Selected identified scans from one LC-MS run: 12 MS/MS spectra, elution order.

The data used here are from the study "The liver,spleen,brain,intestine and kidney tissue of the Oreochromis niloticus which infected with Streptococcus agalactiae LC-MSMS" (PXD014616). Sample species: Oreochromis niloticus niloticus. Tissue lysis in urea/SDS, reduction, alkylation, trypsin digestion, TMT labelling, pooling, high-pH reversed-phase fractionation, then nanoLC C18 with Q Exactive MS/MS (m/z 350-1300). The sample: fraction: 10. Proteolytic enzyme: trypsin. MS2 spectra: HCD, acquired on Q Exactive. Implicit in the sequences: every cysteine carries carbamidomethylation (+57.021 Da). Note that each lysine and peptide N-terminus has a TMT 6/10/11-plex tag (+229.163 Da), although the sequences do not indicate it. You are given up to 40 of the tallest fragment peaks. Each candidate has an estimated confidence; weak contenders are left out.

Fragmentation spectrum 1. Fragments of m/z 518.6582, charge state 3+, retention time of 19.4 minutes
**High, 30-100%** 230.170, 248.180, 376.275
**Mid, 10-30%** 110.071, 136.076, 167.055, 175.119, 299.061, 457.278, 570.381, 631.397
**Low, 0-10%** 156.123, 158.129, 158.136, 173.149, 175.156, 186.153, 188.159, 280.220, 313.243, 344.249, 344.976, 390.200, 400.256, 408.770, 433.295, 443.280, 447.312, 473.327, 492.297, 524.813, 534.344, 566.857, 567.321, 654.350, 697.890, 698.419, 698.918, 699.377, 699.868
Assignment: CVHKPPK with an M+1 precursor [0.95]
Fragment matches: 376.275: y1, 473.327: y2, 570.381: y3, 390.200: b1, 492.297: b4^2+, 110.071: imm H, 230.170: cleaved tag

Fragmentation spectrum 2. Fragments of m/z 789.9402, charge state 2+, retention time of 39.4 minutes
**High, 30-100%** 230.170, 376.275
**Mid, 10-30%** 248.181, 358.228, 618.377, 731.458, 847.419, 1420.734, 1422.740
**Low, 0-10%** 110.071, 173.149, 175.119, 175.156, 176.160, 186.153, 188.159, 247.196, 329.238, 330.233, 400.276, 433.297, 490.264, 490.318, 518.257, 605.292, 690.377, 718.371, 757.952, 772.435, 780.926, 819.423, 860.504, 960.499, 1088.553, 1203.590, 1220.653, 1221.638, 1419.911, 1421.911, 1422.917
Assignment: QCSIEIQNK with an M+1 precursor [0.99]
Fragment matches: 376.275: y1, 490.318: y2, 618.377: y3, 731.458: y4, 860.504: y5, 1220.653: y8, 358.228: b1, 518.257: b2, 605.292: b3, 718.371: b4, 847.419: b5, 960.499: b6, 1088.553: b7, 330.233: a1, 490.264: a2, 690.377: a4, 819.423: a5, 780.926: precursor-NH3^2+, 230.170: cleaved tag

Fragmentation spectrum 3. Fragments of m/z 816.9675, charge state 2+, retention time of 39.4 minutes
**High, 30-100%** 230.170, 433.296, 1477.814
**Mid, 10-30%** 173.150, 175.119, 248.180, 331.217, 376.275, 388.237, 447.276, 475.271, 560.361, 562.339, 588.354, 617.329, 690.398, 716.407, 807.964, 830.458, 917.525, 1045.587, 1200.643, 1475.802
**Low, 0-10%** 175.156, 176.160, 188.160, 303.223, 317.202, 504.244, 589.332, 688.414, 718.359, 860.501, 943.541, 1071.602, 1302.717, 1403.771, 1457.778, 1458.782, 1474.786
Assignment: TGSIQGGLQEGK [0.99]
Fragment matches: 376.275: y1, 433.296: y2, 562.339: y3, 690.398: y4, 860.501: y6, 917.525: y7, 1045.587: y8, 1302.717: y11, 331.217: b1, 388.237: b2, 475.271: b3, 588.354: b4, 716.407: b5, 830.458: b7, 943.541: b8, 1071.602: b9, 1200.643: b10, 303.223: a1, 447.276: a3, 560.361: a4, 688.414: a5, 807.964: precursor-H2O^2+, 230.170: cleaved tag

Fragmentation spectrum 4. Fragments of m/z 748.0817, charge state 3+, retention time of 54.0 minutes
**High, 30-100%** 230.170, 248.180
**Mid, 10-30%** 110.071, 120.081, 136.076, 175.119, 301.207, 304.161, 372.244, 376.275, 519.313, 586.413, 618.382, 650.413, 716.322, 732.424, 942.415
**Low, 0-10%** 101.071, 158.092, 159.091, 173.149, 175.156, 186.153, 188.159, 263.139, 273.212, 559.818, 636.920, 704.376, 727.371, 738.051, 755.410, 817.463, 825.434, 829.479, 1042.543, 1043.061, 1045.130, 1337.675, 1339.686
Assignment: AAFVNPLKPEGPEEER with an M+1 precursor [0.99]
Fragment matches: 175.119: y1, 304.161: y2, 716.322: y6, 942.415: y8, 755.410: y11^2+, 301.207: b1, 372.244: b2, 519.313: b3, 618.382: b4, 732.424: b5, 829.479: b6, 650.413: b8^2+, 158.092: y1-NH3, 273.212: a1, 120.081: imm F, 230.170: cleaved tag

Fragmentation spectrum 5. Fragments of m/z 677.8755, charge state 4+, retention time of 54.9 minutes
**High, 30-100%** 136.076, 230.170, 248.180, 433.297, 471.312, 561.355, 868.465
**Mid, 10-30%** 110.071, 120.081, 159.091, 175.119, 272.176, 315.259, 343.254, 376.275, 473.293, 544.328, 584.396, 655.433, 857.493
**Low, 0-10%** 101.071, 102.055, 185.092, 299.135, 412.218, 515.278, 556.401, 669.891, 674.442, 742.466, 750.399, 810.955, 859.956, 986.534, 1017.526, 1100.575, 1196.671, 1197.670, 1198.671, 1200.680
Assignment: LQIASDENYKDPSNLQGK with an M+1 precursor [0.95]
Fragment matches: 376.275: y1, 433.297: y2, 561.355: y3, 674.442: y4, 343.254: b1, 471.312: b2, 584.396: b3, 655.433: b4, 742.466: b5, 857.493: b6, 986.534: b7, 1100.575: b8, 810.955: b10^2+, 868.465: b11^2+, 1017.526: b14^2+, 544.328: y3-NH3, 859.956: b11-NH3^2+, 315.259: a1, 556.401: a3, 185.092: internal PS, 299.135: internal PSN, 412.218: internal PSNL, 473.293: internal KD, 750.399: internal NYKD, 101.071: imm Q, 102.055: imm E, 136.076: imm Y, 230.170: cleaved tag

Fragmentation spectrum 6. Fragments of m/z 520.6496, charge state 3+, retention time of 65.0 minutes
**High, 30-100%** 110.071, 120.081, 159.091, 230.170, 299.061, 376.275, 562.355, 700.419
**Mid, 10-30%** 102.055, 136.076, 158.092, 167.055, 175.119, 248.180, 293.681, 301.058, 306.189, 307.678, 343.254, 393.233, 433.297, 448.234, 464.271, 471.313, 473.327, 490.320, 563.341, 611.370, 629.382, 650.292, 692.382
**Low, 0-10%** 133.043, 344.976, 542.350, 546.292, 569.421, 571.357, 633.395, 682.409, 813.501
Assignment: LQASALNAWK [0.99]
Fragment matches: 376.275: y1, 562.355: y2, 633.395: y3, 343.254: b1, 471.313: b2, 542.350: b3, 629.382: b4, 700.419: b5, 813.501: b6, 611.370: b4-H2O, 682.409: b5-H2O, 159.091: imm W, 230.170: cleaved tag

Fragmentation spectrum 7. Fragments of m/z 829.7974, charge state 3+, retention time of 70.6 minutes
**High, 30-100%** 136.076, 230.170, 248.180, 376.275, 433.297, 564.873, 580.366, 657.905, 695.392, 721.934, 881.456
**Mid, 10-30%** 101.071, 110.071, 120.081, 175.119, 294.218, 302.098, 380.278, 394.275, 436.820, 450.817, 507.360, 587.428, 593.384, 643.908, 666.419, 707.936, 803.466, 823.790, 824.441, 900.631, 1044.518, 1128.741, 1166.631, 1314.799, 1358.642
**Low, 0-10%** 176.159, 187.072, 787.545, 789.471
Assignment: KLSLLDGEQYGEDFGK with an M+1 precursor [0.99]
Fragment matches: 376.275: y1, 433.297: y2, 580.366: y3, 695.392: y4, 824.441: y5, 881.456: y6, 1044.518: y7, 1358.642: y10, 587.428: b1, 294.218: b1^2+, 787.545: b3, 394.275: b3^2+, 900.631: b4, 450.817: b4^2+, 507.360: b5^2+, 1128.741: b6, 564.873: b6^2+, 593.384: b7^2+, 1314.799: b8, 657.905: b8^2+, 721.934: b9^2+, 803.466: b10^2+, 823.790: precursor-NH3^3+, 187.072: internal GE, 302.098: internal DGE, 101.071: imm Q, 120.081: imm F, 136.076: imm Y, 230.170: cleaved tag

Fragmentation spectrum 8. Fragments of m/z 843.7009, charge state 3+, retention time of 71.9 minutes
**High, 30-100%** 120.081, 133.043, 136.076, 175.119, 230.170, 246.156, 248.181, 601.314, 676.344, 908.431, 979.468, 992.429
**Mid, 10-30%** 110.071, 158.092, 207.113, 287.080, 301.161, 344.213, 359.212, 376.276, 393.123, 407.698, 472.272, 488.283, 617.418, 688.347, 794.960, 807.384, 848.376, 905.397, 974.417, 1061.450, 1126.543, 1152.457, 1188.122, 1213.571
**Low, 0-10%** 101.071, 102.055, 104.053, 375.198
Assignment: NQESCGSCYSFATMGMLEAR with an M+1 precursor [0.99]
Fragment matches: 175.119: y1, 246.156: y2, 375.198: y3, 488.283: y4, 676.344: y6, 807.384: y7, 908.431: y8, 979.468: y9, 1126.543: y10, 1213.571: y11, 344.213: b1, 472.272: b2, 601.314: b3, 688.347: b4, 848.376: b5, 905.397: b6, 992.429: b7, 1152.457: b8, 158.092: y1-NH3, 301.161: y5-H2O^2+, 974.417: b7-H2O, 101.071: imm Q, 102.055: imm E, 104.053: imm M, 120.081: imm F, 133.043: imm C(cam), 136.076: imm Y, 230.170: cleaved tag

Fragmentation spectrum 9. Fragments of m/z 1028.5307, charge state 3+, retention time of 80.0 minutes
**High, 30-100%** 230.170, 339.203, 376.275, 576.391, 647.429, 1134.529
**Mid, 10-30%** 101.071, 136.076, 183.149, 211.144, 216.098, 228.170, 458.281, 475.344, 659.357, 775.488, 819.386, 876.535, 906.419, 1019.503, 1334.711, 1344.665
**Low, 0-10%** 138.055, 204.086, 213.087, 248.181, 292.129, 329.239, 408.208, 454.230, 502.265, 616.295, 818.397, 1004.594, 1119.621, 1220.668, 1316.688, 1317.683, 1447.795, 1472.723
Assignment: VESNCSLDPLQYLNTDQTQATVK with an M+1 precursor [0.99]
Fragment matches: 376.275: y1, 475.344: y2, 576.391: y3, 647.429: y4, 775.488: y5, 876.535: y6, 1004.594: y7, 1119.621: y8, 1220.668: y9, 1334.711: y10, 1447.795: y11, 329.239: b1, 458.281: b2, 659.357: b4, 819.386: b5, 906.419: b6, 1019.503: b7, 1134.529: b8, 1344.665: b10, 1472.723: b11, 1317.683: y10-NH3, 183.149: internal PL-CO, 211.144: internal PL, 213.087: internal DP, 216.098: internal NT, 292.129: internal QY, 339.203: internal PLQ, 454.230: internal DPLQ, 502.265: internal PLQY, 101.071: imm Q, 136.076: imm Y, 230.170: cleaved tag

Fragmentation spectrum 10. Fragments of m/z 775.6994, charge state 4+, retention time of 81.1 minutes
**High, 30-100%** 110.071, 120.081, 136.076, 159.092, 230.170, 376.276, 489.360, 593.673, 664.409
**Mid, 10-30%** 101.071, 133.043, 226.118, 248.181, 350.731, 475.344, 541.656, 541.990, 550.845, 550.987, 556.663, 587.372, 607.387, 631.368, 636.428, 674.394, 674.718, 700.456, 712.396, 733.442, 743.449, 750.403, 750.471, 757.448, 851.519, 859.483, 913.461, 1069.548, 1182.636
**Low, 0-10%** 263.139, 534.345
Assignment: KINQSALNWHQLENLTNFIK with an M+1 precursor [0.95]
Fragment matches: 376.276: y1, 489.360: y2, 636.428: y3, 750.471: y4, 851.519: y5, 550.845: b6^2+, 607.387: b7^2+, 664.409: b8^2+, 757.448: b9^2+, 550.987: b10^3+, 593.673: b11^3+, 631.368: b12^3+, 712.396: b14^3+, 733.442: y4-NH3, 101.071: imm Q, 110.071: imm H, 120.081: imm F, 159.092: imm W, 230.170: cleaved tag

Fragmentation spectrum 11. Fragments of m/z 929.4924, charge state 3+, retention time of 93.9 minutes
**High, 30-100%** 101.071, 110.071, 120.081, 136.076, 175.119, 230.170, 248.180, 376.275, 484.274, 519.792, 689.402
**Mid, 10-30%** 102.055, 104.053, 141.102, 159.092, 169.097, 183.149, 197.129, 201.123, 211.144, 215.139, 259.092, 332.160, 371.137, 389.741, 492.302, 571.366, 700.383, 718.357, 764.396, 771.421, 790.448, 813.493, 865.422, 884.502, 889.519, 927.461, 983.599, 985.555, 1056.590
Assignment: EQVNALTAFLDLSQVYGSEDK with an M+1 precursor [0.90]
Fragment matches: 376.275: y1, 764.396: y5, 927.461: y6, 700.383: b4, 771.421: b5, 884.502: b6, 985.555: b7, 1056.590: b8, 101.071: imm Q, 102.055: imm E, 120.081: imm F, 136.076: imm Y, 230.170: cleaved tag

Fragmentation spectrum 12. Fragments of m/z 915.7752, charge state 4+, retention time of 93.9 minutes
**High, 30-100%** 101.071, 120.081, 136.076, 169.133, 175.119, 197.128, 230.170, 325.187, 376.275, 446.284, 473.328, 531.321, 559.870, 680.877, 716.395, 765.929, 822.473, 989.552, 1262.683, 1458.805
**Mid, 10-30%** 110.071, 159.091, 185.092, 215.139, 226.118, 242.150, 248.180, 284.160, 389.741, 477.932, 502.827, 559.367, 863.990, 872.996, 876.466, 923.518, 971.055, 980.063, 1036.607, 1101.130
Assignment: ASTSQKPSDAVLTTLLQPVSSVIQQVQAFR with an M+2 precursor [0.85] or ASTSQKPSDAVLTTLLQ[Deamidated]PVSSVIQQVQAFR with an M+1 precursor [0.05]
Either deamidation, or the instrument picked a heavier isotope.
Fragment matches (best match): 175.119: y1, 876.466: y7, 989.552: y8, 1262.683: y11, 1458.805: y13, 531.321: b6^2+, 680.877: b9^2+, 716.395: b10^2+, 765.929: b11^2+, 822.473: b12^2+, 872.996: b13^2+, 923.518: b14^2+, 980.063: b15^2+, 1036.607: b16^2+, 863.990: b13-H2O^2+, 971.055: b15-H2O^2+, 169.133: internal PV-CO, 185.092: internal PS, 197.128: internal PV, 215.139: internal LT, 226.118: internal QP, 242.150: internal LQ, 284.160: internal PVS, 325.187: internal QPV, 101.071: imm Q, 120.081: imm F, 230.170: cleaved tag